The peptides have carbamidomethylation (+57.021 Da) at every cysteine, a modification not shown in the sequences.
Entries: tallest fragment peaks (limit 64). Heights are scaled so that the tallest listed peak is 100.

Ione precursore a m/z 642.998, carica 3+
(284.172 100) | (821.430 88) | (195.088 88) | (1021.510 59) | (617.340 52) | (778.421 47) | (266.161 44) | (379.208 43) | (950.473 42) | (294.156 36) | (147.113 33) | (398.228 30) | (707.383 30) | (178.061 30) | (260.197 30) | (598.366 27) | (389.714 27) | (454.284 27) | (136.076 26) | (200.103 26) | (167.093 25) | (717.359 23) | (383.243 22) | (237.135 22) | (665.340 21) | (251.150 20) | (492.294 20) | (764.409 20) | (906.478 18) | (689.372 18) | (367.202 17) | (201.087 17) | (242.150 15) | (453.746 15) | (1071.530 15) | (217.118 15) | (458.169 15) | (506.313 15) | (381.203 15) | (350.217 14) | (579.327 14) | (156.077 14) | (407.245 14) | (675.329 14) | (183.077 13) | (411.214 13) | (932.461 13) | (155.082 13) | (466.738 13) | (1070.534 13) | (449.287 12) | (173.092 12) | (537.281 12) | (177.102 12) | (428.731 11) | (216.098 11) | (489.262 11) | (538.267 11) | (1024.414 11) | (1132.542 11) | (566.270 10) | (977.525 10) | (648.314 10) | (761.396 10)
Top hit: LQHLSQAQAEGFYAVHK, 99%
Modified residues: none
Calculated monoisotopic mass: 1925.9748 Da
Backbone bonds with an ion: 14 of 16
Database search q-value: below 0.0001
Protein match: Nucleoside diphosphate kinase (ndk, Q1D6I7)
Protein's organism: Myxococcus xanthus
Identified fragments: 136.08 = imm. Y; 147.11 = y1; 173.09 = int(AE-CO); 183.08 = int(AE-H2O); 200.10 = int(QA); 201.09 = int(AE); 216.10 = int(SQ); 237.14 = int(VH); 242.15 = b2; 251.15 = int(HL); 266.16 = y2-H2O; 284.17 = y2; 379.21 = b3; 381.20 = b7-NH3^2; 383.24 = y3; 389.71 = b7^2; 453.75 = b8^2; 466.74 = y8-H2O^2; 489.26 = b9^2; 492.29 = b4; 579.33 = b5; 617.34 = y5; 689.37 = b6-H2O; 707.38 = b6; 761.40 = b7-NH3; 764.41 = y6; 778.42 = b7; 821.43 = y7; 906.48 = b8; 932.46 = y8-H2O; 950.47 = y8; 977.53 = b9; 1021.51 = y9; 1132.54 = y10-NH3

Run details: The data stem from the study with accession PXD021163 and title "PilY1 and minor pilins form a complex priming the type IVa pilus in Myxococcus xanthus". The sample was sourced from Myxococcus xanthus DK 1622. Conditions of this sample: strain: DK1622 derivative. Digest: trypsin. Acquisition instrument: Q Exactive.